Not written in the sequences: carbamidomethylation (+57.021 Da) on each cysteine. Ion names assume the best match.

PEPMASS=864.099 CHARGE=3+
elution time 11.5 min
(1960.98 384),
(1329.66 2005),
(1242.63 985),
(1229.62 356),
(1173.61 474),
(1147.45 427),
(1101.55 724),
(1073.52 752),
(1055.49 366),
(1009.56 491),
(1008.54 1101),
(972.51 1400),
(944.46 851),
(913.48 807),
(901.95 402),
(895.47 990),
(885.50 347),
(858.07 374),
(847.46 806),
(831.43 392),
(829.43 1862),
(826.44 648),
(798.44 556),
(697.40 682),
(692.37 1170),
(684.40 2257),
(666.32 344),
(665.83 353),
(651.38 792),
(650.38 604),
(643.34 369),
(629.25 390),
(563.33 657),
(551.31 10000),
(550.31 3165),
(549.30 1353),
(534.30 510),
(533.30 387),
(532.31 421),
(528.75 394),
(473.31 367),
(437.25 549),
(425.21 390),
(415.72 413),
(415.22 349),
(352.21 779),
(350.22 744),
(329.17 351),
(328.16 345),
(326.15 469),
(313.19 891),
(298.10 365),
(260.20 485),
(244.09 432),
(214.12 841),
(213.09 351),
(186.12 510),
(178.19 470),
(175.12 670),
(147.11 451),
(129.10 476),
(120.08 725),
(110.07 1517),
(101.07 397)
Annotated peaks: imm. Q 101.07, imm. H 110.07, imm. F 120.08, y1-H2O+ 129.10, y1+ 147.11, y2+ 260.20, int(NPN) 326.15, int(NNV) 328.16, b3+ 350.22, int(PNNV) 425.21, b4+ 437.25, y4+ 473.31, y12++ 665.83, y6+ 684.40, b6+ 697.40, y7+ 798.44, b7+ 826.44, b8-H2O+ 895.47, b8+ 913.48, y9+ 972.51, b9-H2O+ 1008.54, y10+ 1101.55, b10+ 1173.61, y11+ 1229.62, b11-H2O+ 1242.63
Candidate: LVHSLFESIM(ox)STQESSNPNNVLK
Match confidence: near certain
Modified residues: oxidation on M10; Theoretical neutral mass: 2589.2745 Da; Matched intensity: 33%; Cleavages seen: 15 of 22

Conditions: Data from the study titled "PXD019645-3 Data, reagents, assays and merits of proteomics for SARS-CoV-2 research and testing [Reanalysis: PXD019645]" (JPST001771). Experimental condition: material: cells. Digest: trypsin. The instrument in this experiment was Orbitrap Fusion Lumos.